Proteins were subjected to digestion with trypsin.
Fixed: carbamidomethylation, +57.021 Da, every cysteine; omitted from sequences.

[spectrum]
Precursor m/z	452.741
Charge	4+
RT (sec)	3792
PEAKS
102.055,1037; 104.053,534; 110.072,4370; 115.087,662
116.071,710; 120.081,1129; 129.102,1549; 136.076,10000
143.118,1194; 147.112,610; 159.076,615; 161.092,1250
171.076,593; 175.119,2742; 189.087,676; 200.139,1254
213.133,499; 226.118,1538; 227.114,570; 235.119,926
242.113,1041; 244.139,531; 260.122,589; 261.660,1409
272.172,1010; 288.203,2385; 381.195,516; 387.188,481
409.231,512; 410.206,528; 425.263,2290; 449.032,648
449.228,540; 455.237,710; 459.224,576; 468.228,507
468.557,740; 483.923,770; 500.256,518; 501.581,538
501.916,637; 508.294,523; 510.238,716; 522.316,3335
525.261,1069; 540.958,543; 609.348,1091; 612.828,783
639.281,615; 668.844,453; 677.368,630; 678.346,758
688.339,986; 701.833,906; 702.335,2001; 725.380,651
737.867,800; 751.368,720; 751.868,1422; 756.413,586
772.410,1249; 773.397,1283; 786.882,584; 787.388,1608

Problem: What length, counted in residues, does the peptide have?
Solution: Length: 16 residues.

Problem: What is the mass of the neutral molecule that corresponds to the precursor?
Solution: 1806.935 Da, the result of (m/z minus 1.00728) times 4.

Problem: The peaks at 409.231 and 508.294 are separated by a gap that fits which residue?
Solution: The separation is 99.063, consistent with valine (V) at residue mass 99.068.

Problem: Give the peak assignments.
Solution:
175.119 y1 +R
272.172 y2 +P
409.231 y3 +H
508.294 y4 +V
609.348 y5 +T
772.410 y6 +Y
455.237 y7(2+) +H
612.828 y10(2+) +ITT
725.380 y12(2+) +PQ
483.923 y12(3+)
189.087 b2 +TS
260.122 b3 +A
171.076 b2-H2O
242.113 b3-H2O
161.092 a2
110.072 imm. H
136.076 imm. Y

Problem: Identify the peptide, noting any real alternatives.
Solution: TSAVPQITTHYTVHPR
Certainty: near certain

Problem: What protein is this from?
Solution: Electron transfer flavoprotein-ubiquinone oxidoreductase, mitochondrial (Etfdh, Q921G7), residues 35 to 50.

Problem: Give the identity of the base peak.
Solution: The signal at m/z 136.076 is annotated imm. Y: the immonium ion of tyrosine.